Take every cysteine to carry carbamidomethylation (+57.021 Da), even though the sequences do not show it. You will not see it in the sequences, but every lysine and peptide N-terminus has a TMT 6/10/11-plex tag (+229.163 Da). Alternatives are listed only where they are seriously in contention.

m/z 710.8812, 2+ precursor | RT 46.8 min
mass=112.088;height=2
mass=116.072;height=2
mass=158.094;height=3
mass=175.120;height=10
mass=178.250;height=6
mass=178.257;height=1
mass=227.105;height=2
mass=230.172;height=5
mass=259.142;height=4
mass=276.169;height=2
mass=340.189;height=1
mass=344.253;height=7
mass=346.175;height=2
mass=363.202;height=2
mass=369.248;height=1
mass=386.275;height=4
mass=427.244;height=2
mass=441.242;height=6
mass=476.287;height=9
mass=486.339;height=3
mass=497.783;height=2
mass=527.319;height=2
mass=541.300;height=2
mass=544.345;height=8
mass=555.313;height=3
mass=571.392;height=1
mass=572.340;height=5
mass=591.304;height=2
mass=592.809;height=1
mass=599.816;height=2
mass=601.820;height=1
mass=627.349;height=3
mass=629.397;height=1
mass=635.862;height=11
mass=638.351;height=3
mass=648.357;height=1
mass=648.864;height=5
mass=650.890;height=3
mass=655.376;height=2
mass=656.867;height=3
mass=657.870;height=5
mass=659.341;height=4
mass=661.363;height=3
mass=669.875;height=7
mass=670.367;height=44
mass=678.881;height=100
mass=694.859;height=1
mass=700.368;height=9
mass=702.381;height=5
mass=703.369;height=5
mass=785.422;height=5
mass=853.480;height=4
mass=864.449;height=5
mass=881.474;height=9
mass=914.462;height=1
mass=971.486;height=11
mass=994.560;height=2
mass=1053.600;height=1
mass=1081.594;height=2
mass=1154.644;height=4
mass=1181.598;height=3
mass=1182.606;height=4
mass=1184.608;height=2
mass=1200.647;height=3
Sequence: RGEM(ox)PELSTR
Estimated confidence: 99%
Modifications: oxidation on M4; Chemical formula: C55[13C]4H102N17[15N]O20S; Intensity explained: 52%; Backbone bonds with an ion: 7 of 9; From protein: Meso-diaminopimelate D-dehydrogenase (Dhaf_0187, B8FZH2); Position in protein: 186-195
Fragment assignments:
immonium R-NH3 112.09
y1-NH3 158.09
y1 175.12
whole tag 230.17
y2-NH3 259.14
y2 276.17
y3-NH3 346.18
y3 363.20
b1 386.28
y4 476.29
a3 544.35
b3-NH3 555.31
b3 572.34
b4-CH4SO 655.38
precursor-CH4SO^2 678.88
y6 702.38
y7-CH4SO 785.42
b6-CH4SO 881.47
y8-CH4SO 914.46
y9-CH4SO 971.49
b7-CH4SO 994.56
b8-CH4SO 1081.59

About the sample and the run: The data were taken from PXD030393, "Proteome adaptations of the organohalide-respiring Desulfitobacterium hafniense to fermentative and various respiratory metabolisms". Organism of origin: Desulfitobacterium hafniense DCB-2. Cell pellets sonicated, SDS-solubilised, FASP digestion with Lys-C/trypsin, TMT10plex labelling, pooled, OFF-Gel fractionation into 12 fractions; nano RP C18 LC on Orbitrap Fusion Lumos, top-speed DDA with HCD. The digesting enzyme was trypsin. The fragmentation method was HCD, and the measurements were made on Orbitrap Fusion Lumos.